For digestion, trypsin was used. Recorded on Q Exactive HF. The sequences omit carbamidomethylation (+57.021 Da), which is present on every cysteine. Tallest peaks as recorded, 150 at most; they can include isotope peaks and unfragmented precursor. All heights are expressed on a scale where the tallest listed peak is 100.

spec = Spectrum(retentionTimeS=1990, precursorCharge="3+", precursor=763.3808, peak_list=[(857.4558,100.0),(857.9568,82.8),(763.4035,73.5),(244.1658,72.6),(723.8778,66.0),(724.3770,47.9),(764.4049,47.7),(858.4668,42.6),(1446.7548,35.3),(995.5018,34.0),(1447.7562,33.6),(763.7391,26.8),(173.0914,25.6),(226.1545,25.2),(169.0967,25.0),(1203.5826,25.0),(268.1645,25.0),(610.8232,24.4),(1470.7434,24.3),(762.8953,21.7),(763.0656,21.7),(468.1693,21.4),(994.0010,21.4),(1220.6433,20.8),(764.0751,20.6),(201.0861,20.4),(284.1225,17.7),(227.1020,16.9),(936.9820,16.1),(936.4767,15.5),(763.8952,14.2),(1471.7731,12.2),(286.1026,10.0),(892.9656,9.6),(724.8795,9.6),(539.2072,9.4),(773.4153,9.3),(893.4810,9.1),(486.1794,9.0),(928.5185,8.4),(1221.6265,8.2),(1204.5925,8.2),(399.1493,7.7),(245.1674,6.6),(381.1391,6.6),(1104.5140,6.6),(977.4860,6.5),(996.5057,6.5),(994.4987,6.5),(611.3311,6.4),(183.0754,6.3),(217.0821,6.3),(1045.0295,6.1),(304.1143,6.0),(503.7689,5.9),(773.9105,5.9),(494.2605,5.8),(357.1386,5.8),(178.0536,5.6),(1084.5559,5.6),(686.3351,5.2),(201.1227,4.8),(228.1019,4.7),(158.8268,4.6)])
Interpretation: EATDSAPAVPEPKPEPEAEVPK
Assignment confidence: highly likely
Molecular formula: C100H158N24O37 | Monoisotopic mass: 2287.1220 Da | Bonds covered: 10 of 21 | Stretches of unproven order: E1-A2, P7-A8, P10-E11, P12-K13, P14-V20, P21-K22
Ions assigned: 169.0967 is internal AP; 173.0914 is a2; 183.0754 is b2-H2O; 201.0861 is b2; 217.0821 is internal TD; 226.1545 is y2-H2O; 227.1020 is internal PE; 244.1658 is y2; 245.1674 is y2 isotope; 268.1645 is internal PAV; 284.1225 is b3-H2O; 286.1026 is internal TDS-H2O; 304.1143 is internal TDS; 399.1493 is b4-H2O; 486.1794 is b5-H2O; 494.2605 is internal PAVPE; 610.8232 is y11++; 723.8778 is y13++; 724.3770 is y13++ isotope; 724.8795 is y13++ 2nd isotope; 773.4153 is y14++; 773.9105 is y14++ isotope; 857.4558 is y16++; 857.9568 is y16++ isotope; 892.9656 is y17++; 936.4767 is y18++; 936.9820 is y18++ isotope; 977.4860 is y9-H2O; 994.0010 is y19++; 994.4987 is y19++ isotope; 995.5018 is y9; 996.5057 is y9 isotope; 1220.6433 is y11; 1446.7548 is y13; 1447.7562 is y13 isotope